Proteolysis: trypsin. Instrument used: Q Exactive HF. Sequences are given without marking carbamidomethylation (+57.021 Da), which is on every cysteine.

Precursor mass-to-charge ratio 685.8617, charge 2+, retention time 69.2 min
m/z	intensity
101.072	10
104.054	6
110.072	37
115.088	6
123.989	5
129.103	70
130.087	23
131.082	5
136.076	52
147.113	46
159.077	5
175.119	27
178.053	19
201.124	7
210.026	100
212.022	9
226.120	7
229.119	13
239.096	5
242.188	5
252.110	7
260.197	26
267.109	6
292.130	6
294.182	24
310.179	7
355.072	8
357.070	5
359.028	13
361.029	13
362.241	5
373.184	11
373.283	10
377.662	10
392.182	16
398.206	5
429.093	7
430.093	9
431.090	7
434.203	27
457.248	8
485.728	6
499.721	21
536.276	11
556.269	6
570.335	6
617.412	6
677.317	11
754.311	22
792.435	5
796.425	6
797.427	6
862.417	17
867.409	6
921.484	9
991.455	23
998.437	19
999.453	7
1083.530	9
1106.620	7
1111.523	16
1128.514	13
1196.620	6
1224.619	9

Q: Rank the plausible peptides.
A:
1. RTDEHDLMLLK (99%)

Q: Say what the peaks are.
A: imm(M) at 104.054 | imm(H) at 110.072 | y1-H2O+ at 129.103 | y1-NH3+ at 130.087 | y1+ at 147.113 | y2-H2O+ at 242.188 | y2+ at 260.197 | b3+ at 373.184 | y3+ at 373.283 | b6++ at 377.662 | b7++ at 434.203 | b8++ at 499.721 | b9++ at 556.269 | y5+ at 617.412 | b6+ at 754.311 | b7+ at 867.409 | b8+ at 998.437 | a9+ at 1083.530 | b9+ at 1111.523 | y10-H2O+ at 1196.620 | b10+ at 1224.619

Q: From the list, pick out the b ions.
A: b3, b6, b7, b8, b9 and b10.

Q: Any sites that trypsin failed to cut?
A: 1; cleavage was missed after R1.

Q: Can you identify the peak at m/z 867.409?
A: The peak at m/z 867.409 is the ion b7+, which here means the first 7 residues (RTDEHDL), charge 1+.

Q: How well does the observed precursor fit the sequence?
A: A theoretical m/z of 685.8585 puts the error at +4.7 ppm.